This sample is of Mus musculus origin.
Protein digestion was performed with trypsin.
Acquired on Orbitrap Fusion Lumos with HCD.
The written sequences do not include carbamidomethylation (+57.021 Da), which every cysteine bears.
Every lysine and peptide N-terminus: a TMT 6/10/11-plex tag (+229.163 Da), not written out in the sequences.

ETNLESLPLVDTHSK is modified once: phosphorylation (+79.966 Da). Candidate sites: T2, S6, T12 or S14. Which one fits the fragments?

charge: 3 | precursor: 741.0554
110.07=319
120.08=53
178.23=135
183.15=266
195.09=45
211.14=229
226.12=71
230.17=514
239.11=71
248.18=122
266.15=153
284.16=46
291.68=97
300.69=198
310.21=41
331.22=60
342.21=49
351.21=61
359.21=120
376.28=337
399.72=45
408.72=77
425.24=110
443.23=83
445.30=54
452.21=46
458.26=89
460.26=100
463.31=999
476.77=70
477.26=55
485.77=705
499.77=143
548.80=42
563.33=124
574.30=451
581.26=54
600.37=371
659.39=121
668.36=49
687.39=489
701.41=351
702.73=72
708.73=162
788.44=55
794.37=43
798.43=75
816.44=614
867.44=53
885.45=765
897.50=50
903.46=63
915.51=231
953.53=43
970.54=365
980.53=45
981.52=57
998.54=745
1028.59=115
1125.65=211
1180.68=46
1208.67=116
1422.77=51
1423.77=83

S6 bears the modification, and the peptide is ETNLES[Phospho]LPLVDTHSK. S6 fits b2 at 460.26, b3 at 574.30 and b4 at 687.39; the alternative, T2, fails to. On the basis of y4 at 701.41, y6 at 915.51 and y8 at 1125.65, the site that fits is S6, not T12. The modification must be on S6, not on S14, to fit y2 at 463.31, y3 at 600.37 and y4 at 701.41.

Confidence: 99%
Peak annotations:
mz,ion
110.07,Imm-H
183.15,int(LP-CO)
211.14,int(LP)
230.17,tag ion
239.11,int(TH)
291.68,y3-H2O++
300.69,y3++
310.21,int(PLV)
331.22,a1
342.21,y4-H2O++
351.21,y4++
359.21,b1
376.28,y1
399.72,y5-H2O++
408.72,y5++
425.24,int(PLVD)
445.30,y2-H2O
458.26,y6++
460.26,b2
463.31,y2
563.33,y8++
574.30,b3
600.37,y3
659.39,a4
687.39,b4
701.41,y4
788.44,a5
816.44,b5
885.45,b6-H3PO4
897.50,y6-H2O
915.51,y6
998.54,b7-H3PO4
1028.59,y7
1125.65,y8
1208.67,b9-H3PO4
1422.77,b11-H3PO4
1423.77,b11-H3PO4 13C